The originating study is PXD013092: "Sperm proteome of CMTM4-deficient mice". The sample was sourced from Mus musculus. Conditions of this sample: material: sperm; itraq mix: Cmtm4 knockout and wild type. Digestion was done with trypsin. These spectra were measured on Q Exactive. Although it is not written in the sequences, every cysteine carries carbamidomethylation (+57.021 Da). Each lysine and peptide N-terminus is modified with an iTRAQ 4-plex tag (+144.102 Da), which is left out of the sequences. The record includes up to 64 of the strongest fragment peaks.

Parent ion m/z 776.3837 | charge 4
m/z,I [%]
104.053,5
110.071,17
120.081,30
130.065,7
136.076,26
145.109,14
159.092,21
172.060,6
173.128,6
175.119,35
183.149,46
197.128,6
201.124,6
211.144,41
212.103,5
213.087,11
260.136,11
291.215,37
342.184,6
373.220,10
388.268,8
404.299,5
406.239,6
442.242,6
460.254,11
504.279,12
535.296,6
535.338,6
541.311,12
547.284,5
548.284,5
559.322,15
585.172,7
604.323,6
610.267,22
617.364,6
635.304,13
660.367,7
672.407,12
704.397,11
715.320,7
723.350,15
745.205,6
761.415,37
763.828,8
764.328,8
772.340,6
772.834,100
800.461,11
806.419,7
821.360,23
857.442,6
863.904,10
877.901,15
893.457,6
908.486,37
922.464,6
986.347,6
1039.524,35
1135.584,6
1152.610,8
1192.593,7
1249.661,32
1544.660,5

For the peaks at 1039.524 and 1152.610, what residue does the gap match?
Delta = 113.086; match: leucine or isoleucine (L/I) (residue mass 113.084).

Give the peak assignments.
104.053 -> immonium M, 110.071 -> immonium H, 120.081 -> immonium F, 145.109 -> intact tag, 173.128 -> int IS-CO, 175.119 -> y1, 183.149 -> int PL-CO, 197.128 -> int VP, 201.124 -> int IS, 211.144 -> int PL, 213.087 -> int DP, 260.136 -> b1, 342.184 -> int PLM, 373.220 -> b2, 442.242 -> b3-H2O, 460.254 -> b3, 504.279 -> y4, 541.311 -> b4-H2O, 559.322 -> b4, 617.364 -> y5, 635.304 -> b10^2, 672.407 -> b5, 704.397 -> y6, 715.320 -> b11^2, 761.415 -> y7, 763.828 -> b12-H2O^2, 764.328 -> b12-H2O^2 M+1, 772.834 -> b12^2, 800.461 -> b6, 821.360 -> b13^2, 877.901 -> b14^2, 908.486 -> y8, 1039.524 -> y9, 1135.584 -> y10-NH3, 1152.610 -> y10, 1249.661 -> y11, 1544.660 -> b12

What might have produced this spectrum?
DISVLQCHGDCDPLVPLMFGSLTVER (0.99)